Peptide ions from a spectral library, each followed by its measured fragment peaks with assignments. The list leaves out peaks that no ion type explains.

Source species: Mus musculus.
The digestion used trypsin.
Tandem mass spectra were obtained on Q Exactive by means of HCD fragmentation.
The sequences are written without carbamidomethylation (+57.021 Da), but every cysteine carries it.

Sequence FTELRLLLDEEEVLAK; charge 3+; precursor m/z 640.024
[147.11, 281] "y1"
[199.18, 135] "internal-LL-CO"
[201.12, 119] "y2-NH3"
[218.15, 262] "y2"
[221.13, 502] "a2"
[227.18, 54] "internal-LL"
[229.12, 52] "internal-LD"
[231.11, 111] "b2-H2O"
[245.08, 82] "internal-DE"
[249.12, 235] "b2"
[331.23, 212] "y3"
[360.15, 47] "b3-H2O"
[430.30, 66] "y4"
[559.35, 108] "y5"
[647.35, 104] "b5"
[688.39, 160] "y6"
[760.43, 158] "b6"
[770.95, 257] "y13²⁺"
[817.43, 180] "y7"
[826.47, 106] "y14-H2O²⁺"
[835.47, 1000] "y14²⁺"
[873.52, 341] "b7"
[876.99, 46] "y15-H2O²⁺"
[886.00, 536] "y15²⁺"
[932.46, 376] "y8"
[1045.55, 171] "y9"
Match probability: 99%